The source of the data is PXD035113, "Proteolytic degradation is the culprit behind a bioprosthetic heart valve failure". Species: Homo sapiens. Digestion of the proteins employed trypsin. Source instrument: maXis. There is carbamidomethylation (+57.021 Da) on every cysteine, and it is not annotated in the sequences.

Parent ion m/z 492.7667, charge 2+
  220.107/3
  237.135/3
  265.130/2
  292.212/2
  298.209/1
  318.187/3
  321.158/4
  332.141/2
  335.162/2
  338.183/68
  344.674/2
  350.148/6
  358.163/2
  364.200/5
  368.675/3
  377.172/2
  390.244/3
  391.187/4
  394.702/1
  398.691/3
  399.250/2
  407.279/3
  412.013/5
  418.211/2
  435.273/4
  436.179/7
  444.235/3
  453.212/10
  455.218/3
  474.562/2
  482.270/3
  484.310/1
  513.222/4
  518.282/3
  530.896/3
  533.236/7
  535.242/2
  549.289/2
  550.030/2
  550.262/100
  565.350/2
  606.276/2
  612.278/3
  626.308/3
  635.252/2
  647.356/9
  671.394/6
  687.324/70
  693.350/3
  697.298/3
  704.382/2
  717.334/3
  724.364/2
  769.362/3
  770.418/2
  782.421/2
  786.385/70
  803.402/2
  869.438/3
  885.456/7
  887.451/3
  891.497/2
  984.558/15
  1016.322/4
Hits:
1. VVVHPDYR | 99%
PTMs: none; Monoisotopic mass: 983.5189 Da; Precursor mass error: -0.0 ppm; Explained intensity: 73%; Bond coverage: 6 of 7; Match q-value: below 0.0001; Protein match: Complement C1r subcomponent-like protein (C1RL, Q9NZP8); Position in protein: 322-329; Stretches of unproven order: Y7-R8
Matched peaks:
  220.107/3 [?]
  237.135/3 [VH internal]
  265.130/2 [?]
  292.212/2 [?]
  298.209/1 [b3+]
  318.187/3 [?]
  321.158/4 [y2-NH3+]
  332.141/2 [?]
  335.162/2 [y5-H2O++]
  338.183/68 [y2+]
  344.674/2 [?]
  350.148/6 [HPD internal]
  358.163/2 [?]
  364.200/5 [?]
  368.675/3 [?]
  377.172/2 [?]
  390.244/3 [?]
  391.187/4 [?]
  394.702/1 [?]
  398.691/3 [?]
  399.250/2 [?]
  407.279/3 [a4+]
  412.013/5 [?]
  418.211/2 [?]
  435.273/4 [b4+]
  436.179/7 [y3-NH3+]
  444.235/3 [?]
  453.212/10 [y3+]
  455.218/3 [?]
  474.562/2 [?]
  482.270/3 [?]
  484.310/1 [?]
  513.222/4 [?]
  518.282/3 [?]
  530.896/3 [?]
  533.236/7 [y4-NH3+]
  535.242/2 [?]
  549.289/2 [?]
  550.030/2 [?]
  550.262/100 [y4+]
  565.350/2 [?]
  606.276/2 [?]
  612.278/3 [?]
  626.308/3 [?]
  635.252/2 [?]
  647.356/9 [b6+]
  671.394/6 [?]
  687.324/70 [y5+]
  693.350/3 [?]
  697.298/3 [?]
  704.382/2 [?]
  717.334/3 [?]
  724.364/2 [?]
  769.362/3 [y6-NH3+]
  770.418/2 [?]
  782.421/2 [?]
  786.385/70 [y6+]
  803.402/2 [?]
  869.438/3 [?]
  885.456/7 [y7+]
  887.451/3 [?]
  891.497/2 [?]
  984.558/15 [?]
  1016.322/4 [?]